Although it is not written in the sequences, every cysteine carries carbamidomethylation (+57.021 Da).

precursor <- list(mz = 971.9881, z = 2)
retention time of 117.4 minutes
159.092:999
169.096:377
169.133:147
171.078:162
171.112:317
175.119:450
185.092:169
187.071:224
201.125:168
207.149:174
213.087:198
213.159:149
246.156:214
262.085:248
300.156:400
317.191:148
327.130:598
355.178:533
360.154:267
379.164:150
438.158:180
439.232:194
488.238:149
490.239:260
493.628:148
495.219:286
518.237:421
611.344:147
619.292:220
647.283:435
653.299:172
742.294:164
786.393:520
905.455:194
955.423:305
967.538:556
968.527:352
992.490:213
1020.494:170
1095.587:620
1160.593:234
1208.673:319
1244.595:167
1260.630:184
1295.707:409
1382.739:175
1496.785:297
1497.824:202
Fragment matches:
175.12	y1 +R
246.16	y2 +A
317.19	y3 +A
967.54	y9
1095.59	y10 +Q
1208.67	y11 +L
1295.71	y12 +S
1382.74	y13 +S
1496.79	y14 +N
187.07	b2 +DA
300.16	b3 +L
905.46	y17-H2O++
Putative peptide: DALM[Oxidation]NSSLQGGYFILAAR
Confidence in the match: very strong
Elemental formula: C85H135N23O27S
Share of listed intensity explained: 29%
Bonds covered: 11 of 17
From protein: Putative NADH dehydrogenase/NAD(P)H nitroreductase Rmet_1009 (rutE, Q1LPN1)
Organism: Cupriavidus metallidurans
Observed mass: 1941.962 Da
Order not fixed by the main ion series: D1-A2, G10-L15

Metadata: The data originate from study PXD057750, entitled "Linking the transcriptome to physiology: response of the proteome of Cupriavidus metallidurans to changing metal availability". Origin (species): Cupriavidus metallidurans CH34. Peptides were generated by digestion with trypsin. Mass spectrometer Orbitrap Exploris 480, fragmentation HCD.